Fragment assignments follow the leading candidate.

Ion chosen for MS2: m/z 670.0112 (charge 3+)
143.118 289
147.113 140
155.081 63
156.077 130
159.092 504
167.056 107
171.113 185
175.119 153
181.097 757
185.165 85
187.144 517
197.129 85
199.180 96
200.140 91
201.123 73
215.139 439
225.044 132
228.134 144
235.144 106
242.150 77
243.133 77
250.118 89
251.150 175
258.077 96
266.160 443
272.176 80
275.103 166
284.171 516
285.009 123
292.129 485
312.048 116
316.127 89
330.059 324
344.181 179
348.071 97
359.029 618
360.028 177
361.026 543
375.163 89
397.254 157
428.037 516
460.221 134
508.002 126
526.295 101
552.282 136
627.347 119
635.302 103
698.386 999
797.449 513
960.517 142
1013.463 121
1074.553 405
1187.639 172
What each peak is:
147.113  y1
284.171  y2
397.254  y3
526.295  y4
627.347  y5
698.386  y6
797.449  y7
960.517  y8
1074.553  y9
1187.639  y10
292.129  b2
635.302  b5
266.160  y2-H2O
275.103  b2-NH3
375.163  b3-H2O
344.181  internal TLE
159.092  imm(W)
Leading candidate: YQTLEWLNYVATELHK - 99%
PTMs: none; Molecular formula: C94H138N22O27; Calculated mass: 2007.0102 Da; Precursor error: +0.8 ppm; Intensity explained: 42%; Bond coverage: 12 of 15; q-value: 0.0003; Stretches of unproven order: Y1-Q2, T3-E5

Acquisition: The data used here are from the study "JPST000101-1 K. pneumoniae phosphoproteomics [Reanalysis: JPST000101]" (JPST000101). The specimen is from Klebsiella pneumoniae. The sample: extract: phosphopeptide enrichment. The protease used was trypsin. The instrument was TripleTOF 5600.